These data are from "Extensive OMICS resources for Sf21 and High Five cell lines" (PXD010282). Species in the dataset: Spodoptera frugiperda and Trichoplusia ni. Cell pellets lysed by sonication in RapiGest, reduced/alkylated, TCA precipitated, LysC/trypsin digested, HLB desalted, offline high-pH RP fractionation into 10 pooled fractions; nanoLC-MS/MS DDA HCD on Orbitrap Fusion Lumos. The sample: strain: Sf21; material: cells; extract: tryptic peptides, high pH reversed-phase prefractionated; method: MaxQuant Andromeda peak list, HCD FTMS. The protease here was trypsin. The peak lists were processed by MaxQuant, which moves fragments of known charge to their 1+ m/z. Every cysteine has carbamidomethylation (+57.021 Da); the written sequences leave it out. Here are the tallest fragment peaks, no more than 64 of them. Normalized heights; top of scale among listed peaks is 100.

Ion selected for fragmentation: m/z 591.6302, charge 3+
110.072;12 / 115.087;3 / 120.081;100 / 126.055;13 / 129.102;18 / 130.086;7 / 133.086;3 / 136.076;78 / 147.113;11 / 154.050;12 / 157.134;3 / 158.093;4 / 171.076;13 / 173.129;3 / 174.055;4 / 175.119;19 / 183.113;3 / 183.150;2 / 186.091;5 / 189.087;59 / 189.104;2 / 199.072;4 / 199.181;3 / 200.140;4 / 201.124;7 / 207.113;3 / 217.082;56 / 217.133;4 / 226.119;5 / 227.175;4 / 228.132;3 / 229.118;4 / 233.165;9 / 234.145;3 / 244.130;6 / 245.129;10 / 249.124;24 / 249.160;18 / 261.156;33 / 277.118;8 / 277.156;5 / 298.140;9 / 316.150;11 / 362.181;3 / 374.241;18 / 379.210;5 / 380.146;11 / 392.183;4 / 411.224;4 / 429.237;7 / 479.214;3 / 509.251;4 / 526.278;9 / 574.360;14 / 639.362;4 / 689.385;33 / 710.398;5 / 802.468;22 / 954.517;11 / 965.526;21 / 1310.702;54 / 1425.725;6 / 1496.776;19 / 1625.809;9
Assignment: FEADAREPFAIFGFR [99%]
Calculated monoisotopic mass: 1771.8682 Da; Precursor mass error: +0.3 ppm; Intensity explained: 33%; Cleavages seen: 11 of 14; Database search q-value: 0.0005; Observed mass: 1771.869 Da; Order not fixed by the main ion series: A5-E7, G13-F14
Labelled peaks:
110.072;12 <none> / 115.087;3 <none> / 120.081;100 <imm(F)> / 126.055;13 <none> / 129.102;18 <none> / 130.086;7 <none> / 133.086;3 <none> / 136.076;78 <none> / 147.113;11 <none> / 154.050;12 <none> / 157.134;3 <none> / 158.093;4 <y1-NH3> / 171.076;13 <none> / 173.129;3 <none> / 174.055;4 <none> / 175.119;19 <y1> / 183.113;3 <none> / 183.150;2 <none> / 186.091;5 <none> / 189.087;59 <none> / 189.104;2 <none> / 199.072;4 <none> / 199.181;3 <none> / 200.140;4 <none> / 201.124;7 <none> / 207.113;3 <none> / 217.082;56 <none> / 217.133;4 <none> / 226.119;5 <none> / 227.175;4 <none> / 228.132;3 <none> / 229.118;4 <none> / 233.165;9 <none> / 234.145;3 <none> / 244.130;6 <none> / 245.129;10 <none> / 249.124;24 <a2> / 249.160;18 <none> / 261.156;33 <none> / 277.118;8 <b2> / 277.156;5 <none> / 298.140;9 <none> / 316.150;11 <none> / 362.181;3 <y3-NH3> / 374.241;18 <none> / 379.210;5 <y3> / 380.146;11 <none> / 392.183;4 <none> / 411.224;4 <none> / 429.237;7 <y7²⁺> / 479.214;3 <none> / 509.251;4 <y4-NH3> / 526.278;9 <y4> / 574.360;14 <none> / 639.362;4 <y5> / 689.385;33 <none> / 710.398;5 <y6> / 802.468;22 <none> / 954.517;11 <y8> / 965.526;21 <none> / 1310.702;54 <y11> / 1425.725;6 <y12> / 1496.776;19 <y13> / 1625.809;9 <y14>